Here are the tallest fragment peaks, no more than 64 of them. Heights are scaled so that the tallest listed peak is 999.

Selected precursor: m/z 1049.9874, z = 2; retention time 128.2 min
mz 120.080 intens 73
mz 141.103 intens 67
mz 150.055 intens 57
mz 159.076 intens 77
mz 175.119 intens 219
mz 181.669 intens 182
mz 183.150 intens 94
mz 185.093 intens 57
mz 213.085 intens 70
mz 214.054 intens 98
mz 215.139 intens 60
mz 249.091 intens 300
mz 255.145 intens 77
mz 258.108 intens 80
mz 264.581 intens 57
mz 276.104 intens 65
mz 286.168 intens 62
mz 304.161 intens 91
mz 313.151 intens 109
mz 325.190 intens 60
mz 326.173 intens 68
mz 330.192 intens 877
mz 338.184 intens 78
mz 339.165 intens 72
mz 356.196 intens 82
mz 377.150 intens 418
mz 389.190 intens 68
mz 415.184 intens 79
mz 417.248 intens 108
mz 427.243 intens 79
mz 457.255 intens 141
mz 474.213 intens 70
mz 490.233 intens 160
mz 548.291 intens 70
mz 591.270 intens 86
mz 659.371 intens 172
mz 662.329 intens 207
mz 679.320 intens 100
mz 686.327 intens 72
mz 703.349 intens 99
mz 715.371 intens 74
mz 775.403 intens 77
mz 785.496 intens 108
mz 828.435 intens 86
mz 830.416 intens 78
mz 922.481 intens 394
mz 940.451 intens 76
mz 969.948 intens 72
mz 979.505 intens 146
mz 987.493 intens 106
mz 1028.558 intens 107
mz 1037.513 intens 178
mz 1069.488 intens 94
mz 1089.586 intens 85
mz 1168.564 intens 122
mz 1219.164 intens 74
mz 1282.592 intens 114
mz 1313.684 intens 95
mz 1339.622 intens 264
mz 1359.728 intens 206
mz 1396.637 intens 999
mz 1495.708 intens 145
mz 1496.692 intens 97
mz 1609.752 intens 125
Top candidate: TM(ox)QLNVGGNMDFLNMLER [0.99]
PTMs: oxidation on M2 | Formula: C87H143N25O29S3 | Theoretical neutral mass: 2097.9646 Da | Precursor mass error: -2.1 ppm | Cleavages seen: 16 of 17 | Protein match: Inositol-3-phosphate synthase (ino1, P9WKI1) | Position in protein: 225-242 | Organism: Mycobacterium tuberculosis
Annotated peaks:
120.080,imm. F
175.119,y(1)
185.093,b(2)-CH4SO
249.091,b(2)
276.104,int M(ox)Q
304.161,y(2)
313.151,b(3)-CH4SO
356.196,int QLN
377.150,b(3)
417.248,y(3)
490.233,b(4)
548.291,y(4)
662.329,y(5)
686.327,b(6)-NH3
703.349,b(6)
775.403,y(6)
922.481,y(7)
1037.513,y(8)
1168.564,y(9)
1282.592,y(10)
1339.622,y(11)
1396.637,y(12)
1495.708,y(13)
1609.752,y(14)

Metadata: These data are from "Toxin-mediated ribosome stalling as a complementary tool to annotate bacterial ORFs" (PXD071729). Organism: Mycobacterium tuberculosis H37Rv. enzyme=trypsin. The mass spectrometer used for acquisition was Orbitrap Eclipse.